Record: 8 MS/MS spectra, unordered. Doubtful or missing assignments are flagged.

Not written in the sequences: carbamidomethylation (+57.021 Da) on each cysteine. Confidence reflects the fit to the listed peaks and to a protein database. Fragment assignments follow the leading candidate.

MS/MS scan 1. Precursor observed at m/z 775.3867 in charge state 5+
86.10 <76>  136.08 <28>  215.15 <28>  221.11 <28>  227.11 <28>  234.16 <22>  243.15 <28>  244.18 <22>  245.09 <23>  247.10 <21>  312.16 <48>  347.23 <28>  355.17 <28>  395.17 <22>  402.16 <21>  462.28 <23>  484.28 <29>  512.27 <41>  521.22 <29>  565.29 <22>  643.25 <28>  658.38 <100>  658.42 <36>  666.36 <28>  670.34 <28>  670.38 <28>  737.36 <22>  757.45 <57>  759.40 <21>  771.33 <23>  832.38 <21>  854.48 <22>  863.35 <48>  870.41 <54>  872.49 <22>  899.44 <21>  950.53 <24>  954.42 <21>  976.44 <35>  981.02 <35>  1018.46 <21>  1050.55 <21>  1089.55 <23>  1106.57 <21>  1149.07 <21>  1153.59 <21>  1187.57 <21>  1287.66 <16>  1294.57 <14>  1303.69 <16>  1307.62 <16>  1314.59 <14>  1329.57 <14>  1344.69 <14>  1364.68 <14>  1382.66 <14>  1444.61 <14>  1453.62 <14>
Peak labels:
mz,ion
347.23,y3+
484.28,y9-H2O++
512.27,PVDLS internal
658.38,y6+
757.45,y7+
863.35,b9+
872.49,y8+
976.44,b10+
1149.07,y20-NH3++
Proposed peptide: GYQGDPSSALLELLDPEQNANFLDHYLDVPVDLSK
P(correct): 60%
Other possibilities: none of these - 40%

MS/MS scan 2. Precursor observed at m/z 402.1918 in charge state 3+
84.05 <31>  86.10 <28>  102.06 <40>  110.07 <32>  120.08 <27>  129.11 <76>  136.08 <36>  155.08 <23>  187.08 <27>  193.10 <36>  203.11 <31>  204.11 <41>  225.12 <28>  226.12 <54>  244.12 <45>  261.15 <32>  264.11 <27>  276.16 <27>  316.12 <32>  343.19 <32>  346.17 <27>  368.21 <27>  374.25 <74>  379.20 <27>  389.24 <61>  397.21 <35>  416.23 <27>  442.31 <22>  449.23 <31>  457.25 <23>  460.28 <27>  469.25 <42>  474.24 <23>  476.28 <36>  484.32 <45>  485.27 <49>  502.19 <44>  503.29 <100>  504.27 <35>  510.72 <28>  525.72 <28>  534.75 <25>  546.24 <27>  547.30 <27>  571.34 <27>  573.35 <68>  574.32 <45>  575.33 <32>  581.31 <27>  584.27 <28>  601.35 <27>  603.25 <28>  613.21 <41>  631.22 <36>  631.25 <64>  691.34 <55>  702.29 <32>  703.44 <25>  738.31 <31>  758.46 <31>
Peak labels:
mz,ion
86.10,immonium L/I
485.27,y4-H2O+
502.19,b4+
503.29,y4+
574.32,y5+
613.21,b5-H2O+
631.22,b5+
702.29,b6+
Proposed peptide: WGEEEAELNK
P(correct): 60%
Other possibilities: none of these - 40%

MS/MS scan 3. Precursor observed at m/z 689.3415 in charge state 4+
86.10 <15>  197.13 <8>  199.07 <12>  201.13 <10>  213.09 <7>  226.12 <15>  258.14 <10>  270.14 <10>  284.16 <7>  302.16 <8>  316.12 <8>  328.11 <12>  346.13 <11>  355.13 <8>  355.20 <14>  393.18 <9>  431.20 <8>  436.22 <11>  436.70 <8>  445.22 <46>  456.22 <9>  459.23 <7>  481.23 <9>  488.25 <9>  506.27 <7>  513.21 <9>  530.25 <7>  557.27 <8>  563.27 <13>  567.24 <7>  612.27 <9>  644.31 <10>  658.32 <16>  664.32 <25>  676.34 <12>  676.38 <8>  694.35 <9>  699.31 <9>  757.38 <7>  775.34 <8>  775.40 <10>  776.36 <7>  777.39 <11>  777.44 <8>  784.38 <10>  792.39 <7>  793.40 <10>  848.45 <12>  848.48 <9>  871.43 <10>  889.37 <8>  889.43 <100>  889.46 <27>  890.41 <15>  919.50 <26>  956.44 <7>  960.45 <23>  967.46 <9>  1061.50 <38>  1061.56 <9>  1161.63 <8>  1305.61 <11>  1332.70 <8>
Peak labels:
mz,ion
86.10,immonium L/I
201.13,b2+
226.12,PQ internal
258.14,SVA internal
270.14,b3-H2O+
316.12,AED internal
436.22,y8-H2O++
436.70,y8-NH3++
445.22,y8++
488.25,b5-H2O+
506.27,b5+
563.27,y5+
658.32,y13-NH3++
664.32,y6+
676.34,b7-H2O+
694.35,b7+
775.34,y7-NH3+
775.40,b8-H2O+
793.40,b8+
889.43,y8+
960.45,y9+
1061.50,y10+
1305.61,b13-H2O+
Proposed peptide: LSSFATSVAEDQSVASLTAPQTEETGK
P(correct): 90%
Modified residues: none | Chemical formula: C116H188N30O47 | Mass error: +4.6 ppm | Organism: Homo sapiens | Order not shown by the fragments: L1-S2, S3-A5, T6-S7, A9-L17, P20-Q21, E23-K27

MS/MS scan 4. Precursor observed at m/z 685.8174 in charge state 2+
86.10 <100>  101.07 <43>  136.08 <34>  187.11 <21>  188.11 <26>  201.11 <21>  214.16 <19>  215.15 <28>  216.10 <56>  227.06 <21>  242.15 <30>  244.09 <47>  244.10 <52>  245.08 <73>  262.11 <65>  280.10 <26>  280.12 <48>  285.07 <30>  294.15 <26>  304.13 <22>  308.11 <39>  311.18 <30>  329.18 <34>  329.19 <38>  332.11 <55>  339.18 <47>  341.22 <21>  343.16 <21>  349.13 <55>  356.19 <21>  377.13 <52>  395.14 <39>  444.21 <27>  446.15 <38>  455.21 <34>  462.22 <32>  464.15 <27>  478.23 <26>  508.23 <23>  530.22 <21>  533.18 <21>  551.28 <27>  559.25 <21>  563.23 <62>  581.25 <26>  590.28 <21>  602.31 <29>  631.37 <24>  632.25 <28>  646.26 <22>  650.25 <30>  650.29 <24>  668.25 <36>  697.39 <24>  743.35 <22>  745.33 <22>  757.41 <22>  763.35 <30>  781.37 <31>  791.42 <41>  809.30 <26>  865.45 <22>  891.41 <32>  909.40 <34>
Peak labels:
mz,ion
86.10,immonium L/I
101.07,immonium Q
187.11,SV internal
216.10,SQ internal
244.09,y2-H2O+
245.08,y2-NH3+
262.11,y2+
280.12,a2+
308.11,b2+
332.11,y3-NH3+
349.13,y3+
377.13,b3-H2O+
395.14,b3+
444.21,y4-H2O+
462.22,y4+
563.23,b5-H2O+
581.25,b5+
590.28,y5+
650.25,b6-H2O+
763.35,b7-H2O+
781.37,b7+
891.41,b8-H2O+
909.40,b8+
Proposed peptide: CFSSVSLQLSQD
P(correct): 99%
Modified residues: only the fixed ones | Chemical formula: C57H91N15O22S | Mass error: +1.4 ppm | Organism: Homo sapiens | Order not shown by the fragments: C1-F2, S4-V5, S6-L7, Q11-D12

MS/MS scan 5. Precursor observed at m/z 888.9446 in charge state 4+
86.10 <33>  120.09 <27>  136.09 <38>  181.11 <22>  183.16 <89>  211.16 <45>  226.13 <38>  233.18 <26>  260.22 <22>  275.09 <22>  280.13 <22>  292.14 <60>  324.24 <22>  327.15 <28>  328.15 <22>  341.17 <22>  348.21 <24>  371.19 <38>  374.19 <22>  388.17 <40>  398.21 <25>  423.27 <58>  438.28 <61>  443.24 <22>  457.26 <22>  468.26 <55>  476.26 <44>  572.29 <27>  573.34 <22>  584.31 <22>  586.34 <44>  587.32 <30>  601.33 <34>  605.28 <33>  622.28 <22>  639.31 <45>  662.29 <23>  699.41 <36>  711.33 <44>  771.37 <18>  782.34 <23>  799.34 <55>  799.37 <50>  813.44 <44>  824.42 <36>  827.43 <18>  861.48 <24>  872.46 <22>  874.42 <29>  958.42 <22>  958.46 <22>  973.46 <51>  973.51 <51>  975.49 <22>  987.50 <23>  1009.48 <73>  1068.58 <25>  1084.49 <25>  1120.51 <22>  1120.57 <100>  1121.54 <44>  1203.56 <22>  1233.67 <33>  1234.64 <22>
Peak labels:
mz,ion
423.27,y3+
622.28,b5-NH3+
639.31,b5+
699.41,y5+
799.34,b6+
813.44,y6+
1009.48,b8+
1120.57,y8+
Proposed peptide: ALYQYCPIPIINYPQLENELFCNIYYLK
P(correct): 90%
Modified residues: only the fixed ones | Chemical formula: C168H246N36O45S2 | Mass error: -0.5 ppm | Organism: Homo sapiens | Order not shown by the fragments: A1-Y5, P7-I8, P9-L20, F21-C22, I24-Y25, Y26-K28

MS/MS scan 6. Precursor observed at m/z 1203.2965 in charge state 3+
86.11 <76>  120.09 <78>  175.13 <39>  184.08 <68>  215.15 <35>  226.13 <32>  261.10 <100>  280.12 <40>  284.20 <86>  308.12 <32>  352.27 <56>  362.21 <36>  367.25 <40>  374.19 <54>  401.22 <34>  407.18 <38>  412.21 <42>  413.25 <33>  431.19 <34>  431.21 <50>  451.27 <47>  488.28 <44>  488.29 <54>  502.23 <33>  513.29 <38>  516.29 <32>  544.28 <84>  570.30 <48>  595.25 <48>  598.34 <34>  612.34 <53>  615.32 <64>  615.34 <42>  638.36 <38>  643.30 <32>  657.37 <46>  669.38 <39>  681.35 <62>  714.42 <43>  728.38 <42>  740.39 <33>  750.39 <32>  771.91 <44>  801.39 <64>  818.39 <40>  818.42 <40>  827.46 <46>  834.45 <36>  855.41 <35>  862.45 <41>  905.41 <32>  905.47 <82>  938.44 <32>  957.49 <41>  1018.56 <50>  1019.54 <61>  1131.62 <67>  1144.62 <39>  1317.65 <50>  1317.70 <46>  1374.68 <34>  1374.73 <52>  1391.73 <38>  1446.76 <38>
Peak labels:
mz,ion
516.29,a5+
544.28,b5+
657.37,b6+
681.35,y5+
771.91,y13++
801.39,y6-NH3+
818.42,y6+
827.46,b8+
905.47,y7+
1018.56,y8+
1131.62,y9+
1317.70,y10+
1374.73,y11+
Proposed peptide: LGIMELAVGLTSCFVTFLLPAGWILSHLETYR
P(correct): 90%
Modified residues: only the fixed ones | Chemical formula: C169H263N39O44S2 | Mass error: -8.5 ppm | Organism: Homo sapiens | Order not shown by the fragments: L1-E5, A7-V8, G9-L19, P20-A21, L28-R32

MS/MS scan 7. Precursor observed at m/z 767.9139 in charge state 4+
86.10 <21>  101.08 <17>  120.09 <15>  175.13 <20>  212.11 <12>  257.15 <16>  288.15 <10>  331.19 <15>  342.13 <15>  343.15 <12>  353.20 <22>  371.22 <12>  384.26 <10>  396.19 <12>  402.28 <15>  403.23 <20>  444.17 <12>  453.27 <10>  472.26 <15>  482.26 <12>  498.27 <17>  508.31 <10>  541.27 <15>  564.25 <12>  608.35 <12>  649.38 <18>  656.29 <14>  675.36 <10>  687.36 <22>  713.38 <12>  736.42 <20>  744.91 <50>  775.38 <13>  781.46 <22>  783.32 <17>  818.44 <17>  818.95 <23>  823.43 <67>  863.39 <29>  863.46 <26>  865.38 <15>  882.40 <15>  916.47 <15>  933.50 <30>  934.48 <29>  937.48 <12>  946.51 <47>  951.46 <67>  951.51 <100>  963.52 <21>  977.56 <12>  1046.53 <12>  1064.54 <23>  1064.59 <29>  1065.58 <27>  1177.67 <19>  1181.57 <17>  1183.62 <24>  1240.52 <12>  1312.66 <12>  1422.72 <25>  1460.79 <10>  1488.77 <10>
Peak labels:
mz,ion
403.23,y3+
649.38,y5+
744.91,b12++
818.44,b13++
823.43,y7+
933.50,y8-H2O+
934.48,y8-NH3+
937.48,b15-H2O++
946.51,b15++
951.51,y8+
1064.59,y9+
1177.67,y10+
Proposed peptide: NKQVLWDRTFSLFQQLIQSSFVVER
P(correct): 90%
Modified residues: none | Chemical formula: C141H218N38O39 | Mass error: +0.7 ppm | Organism: Homo sapiens | Order not shown by the fragments: N1-L12, F21-V22, V23-R25

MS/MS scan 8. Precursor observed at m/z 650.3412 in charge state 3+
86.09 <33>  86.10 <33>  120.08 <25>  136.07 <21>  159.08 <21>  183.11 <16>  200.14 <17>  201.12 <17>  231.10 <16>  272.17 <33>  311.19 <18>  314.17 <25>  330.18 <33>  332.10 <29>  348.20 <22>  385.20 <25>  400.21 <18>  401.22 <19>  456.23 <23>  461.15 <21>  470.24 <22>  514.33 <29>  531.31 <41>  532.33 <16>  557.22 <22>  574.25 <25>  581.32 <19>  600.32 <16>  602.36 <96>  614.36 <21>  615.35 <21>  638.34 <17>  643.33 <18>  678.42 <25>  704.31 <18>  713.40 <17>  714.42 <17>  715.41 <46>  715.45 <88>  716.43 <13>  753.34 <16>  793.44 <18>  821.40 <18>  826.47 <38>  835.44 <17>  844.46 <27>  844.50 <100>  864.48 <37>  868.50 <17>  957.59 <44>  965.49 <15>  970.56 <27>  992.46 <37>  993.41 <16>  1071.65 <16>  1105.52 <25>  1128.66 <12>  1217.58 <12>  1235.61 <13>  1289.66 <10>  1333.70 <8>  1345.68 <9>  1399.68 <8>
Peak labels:
mz,ion
86.10,immonium L/I
120.08,immonium F
200.14,y2-H2O+
201.12,y2-NH3+
272.17,y3-NH3+
330.18,b3-H2O+
348.20,b3+
401.22,b4-H2O+
531.31,y5+
602.36,y6+
715.45,y7+
821.40,b7+
826.47,y8-H2O+
844.50,y8+
957.59,y9+
992.46,b9+
1128.66,y11+
1217.58,b11-NH3+
1399.68,y13-H2O+
Proposed peptide: FSLALECGNIEIALEAAK
P(correct): 90%
Modified residues: only the fixed ones | Chemical formula: C86H141N21O28S | Mass error: +2.2 ppm | Organism: Homo sapiens | Order not shown by the fragments: F1-L3, A4-C7, G8-N9, L14-K18

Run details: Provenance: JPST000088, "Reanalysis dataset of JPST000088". The biological source of the sample is Homo sapiens. Raw data were re-searched with three search engines and a combined score under target-decoy FDR control. Runs are repeated analyses of the same fibroblast line, with no experimental groups. Human dermal fibroblast proteome digested, analysed without prefractionation on a two-meter-long monolithic silica C18 capillary column coupled to a TripleTOF 5600; searched with ProteinPilot, X!Tandem and Comet at 1% FDR. Enzymatic digestion was performed using trypsin. Instrument of acquisition: TripleTOF 5600.